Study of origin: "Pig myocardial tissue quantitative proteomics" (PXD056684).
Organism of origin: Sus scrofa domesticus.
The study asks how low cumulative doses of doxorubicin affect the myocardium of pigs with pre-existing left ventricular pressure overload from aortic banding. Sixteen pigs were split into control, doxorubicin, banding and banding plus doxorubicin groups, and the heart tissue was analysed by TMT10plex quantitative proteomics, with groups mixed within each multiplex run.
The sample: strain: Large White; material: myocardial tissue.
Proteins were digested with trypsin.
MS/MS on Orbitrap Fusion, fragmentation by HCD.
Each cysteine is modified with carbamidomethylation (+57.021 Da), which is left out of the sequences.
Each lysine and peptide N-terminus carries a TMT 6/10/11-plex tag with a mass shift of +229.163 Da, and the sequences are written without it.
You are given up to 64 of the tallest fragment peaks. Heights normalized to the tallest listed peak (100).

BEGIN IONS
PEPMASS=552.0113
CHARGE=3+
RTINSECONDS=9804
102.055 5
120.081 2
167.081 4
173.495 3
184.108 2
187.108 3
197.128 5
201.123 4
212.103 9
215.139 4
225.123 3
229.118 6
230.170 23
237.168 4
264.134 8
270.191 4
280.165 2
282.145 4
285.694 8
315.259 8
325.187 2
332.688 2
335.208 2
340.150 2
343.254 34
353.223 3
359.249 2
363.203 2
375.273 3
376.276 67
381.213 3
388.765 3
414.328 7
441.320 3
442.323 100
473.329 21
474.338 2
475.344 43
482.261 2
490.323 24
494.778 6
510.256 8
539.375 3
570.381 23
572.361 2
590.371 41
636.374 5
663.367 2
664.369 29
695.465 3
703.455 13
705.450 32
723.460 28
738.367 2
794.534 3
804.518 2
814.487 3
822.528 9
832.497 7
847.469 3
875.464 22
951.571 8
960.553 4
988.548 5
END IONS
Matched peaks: 442.323 (b2), 376.276 (y1), 475.344 (y2), 590.371 (y3), 343.254 (b1), 705.450 (b5-H2O), 723.460 (b5), 230.170 (whole tag), 703.455 (y4), 822.528 (b6), 951.571 (b7), 315.259 (a1), 264.134 (internal-PPS-H2O), 510.256 (internal-PPSVE), 832.497 (y5), 414.328 (a2), 229.118 (internal-VE), 102.055 (Imm-E), 197.128 (internal-VP), 282.145 (internal-PPS), 201.123 (internal-VE-CO), 381.213 (internal-VPPS), 794.534 (a6), 539.375 (b3), 814.487 (y5-H2O), 187.108 (internal-SV), 695.465 (a5), 572.361 (y3-H2O), 359.249 (y1-NH3), 804.518 (b6-H2O)
Putative peptide: LVPPSVELDVK - high
Elemental formula: C71[13C]8H134N14[15N]2O21 | Theoretical neutral mass: 1653.0119 Da | Mass error: +0.1 ppm | Intensity explained: 69% | Bonds covered: 9 of 10 | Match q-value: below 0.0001 | Residues whose order the peaks leave open: P4-S5